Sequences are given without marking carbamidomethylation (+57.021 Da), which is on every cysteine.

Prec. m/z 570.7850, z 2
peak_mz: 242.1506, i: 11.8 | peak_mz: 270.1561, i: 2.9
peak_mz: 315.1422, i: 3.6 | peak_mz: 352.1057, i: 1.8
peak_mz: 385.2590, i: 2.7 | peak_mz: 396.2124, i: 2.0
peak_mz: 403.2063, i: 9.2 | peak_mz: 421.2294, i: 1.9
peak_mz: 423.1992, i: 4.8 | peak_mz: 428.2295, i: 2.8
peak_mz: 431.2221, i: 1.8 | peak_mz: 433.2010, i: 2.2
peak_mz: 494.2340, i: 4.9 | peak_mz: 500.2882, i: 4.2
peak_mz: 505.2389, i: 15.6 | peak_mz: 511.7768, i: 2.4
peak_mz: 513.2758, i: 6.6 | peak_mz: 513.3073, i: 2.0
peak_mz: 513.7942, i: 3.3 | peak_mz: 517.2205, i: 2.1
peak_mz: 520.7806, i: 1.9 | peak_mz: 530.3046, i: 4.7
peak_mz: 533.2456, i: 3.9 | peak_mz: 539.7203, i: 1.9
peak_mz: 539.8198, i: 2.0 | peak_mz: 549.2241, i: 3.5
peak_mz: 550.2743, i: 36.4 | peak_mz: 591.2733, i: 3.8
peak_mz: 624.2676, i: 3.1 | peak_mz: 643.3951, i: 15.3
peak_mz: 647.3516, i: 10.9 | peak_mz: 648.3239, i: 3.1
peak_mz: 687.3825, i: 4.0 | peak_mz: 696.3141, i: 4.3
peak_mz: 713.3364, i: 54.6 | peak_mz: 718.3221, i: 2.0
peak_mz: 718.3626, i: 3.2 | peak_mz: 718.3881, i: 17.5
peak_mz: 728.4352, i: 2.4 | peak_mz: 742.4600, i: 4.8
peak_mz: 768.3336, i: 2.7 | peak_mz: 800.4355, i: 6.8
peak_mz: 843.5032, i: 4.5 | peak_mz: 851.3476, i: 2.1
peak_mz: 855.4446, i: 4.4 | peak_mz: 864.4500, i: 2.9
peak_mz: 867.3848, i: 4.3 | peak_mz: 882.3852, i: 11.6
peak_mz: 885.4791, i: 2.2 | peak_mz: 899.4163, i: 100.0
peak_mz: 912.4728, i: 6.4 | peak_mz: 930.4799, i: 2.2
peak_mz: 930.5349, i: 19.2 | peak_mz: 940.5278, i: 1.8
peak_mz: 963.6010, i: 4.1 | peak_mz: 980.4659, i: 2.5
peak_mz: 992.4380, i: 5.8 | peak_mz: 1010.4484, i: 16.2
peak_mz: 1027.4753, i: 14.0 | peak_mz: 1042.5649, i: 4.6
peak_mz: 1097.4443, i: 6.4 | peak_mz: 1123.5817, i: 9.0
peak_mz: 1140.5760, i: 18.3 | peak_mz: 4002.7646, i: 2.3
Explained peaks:
| m/z | ion |
|---|---|
| 403.2063 | y3 +NNR |
| 550.2743 | y4 +F |
| 713.3364 | y5 +Y |
| 899.4163 | y6 +W |
| 1027.4753 | y7 +Q |
| 242.1506 | b2 +IQ |
| 428.2295 | b3 +W |
| 533.2456 | y4-NH3 |
| 696.3141 | y5-NH3 |
| 882.3852 | y6-NH3 |
| 1010.4484 | y7-NH3 |
Peptide: IQWYFNNR
Posterior probability: 99%
Also possible: none
Modified residues: none; Calculated monoisotopic mass: 1139.5512 Da; Precursor error: +3.7 ppm; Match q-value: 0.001; Residues the ladder does not order: N6-R8

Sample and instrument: In terms of species, the sample is from Adineta vaga. Soluble protein extraction by Dounce lysis, dialysis, FASP tryptic digestion, nanoUHPLC (C18 25 cm) on timsTOF Pro (Bruker) nanoLC-MS/MS. Conditions of this sample: material: whole animal soluble protein extract. Proteolysis was carried out with trypsin. Acquisition was done on timsTOF Pro.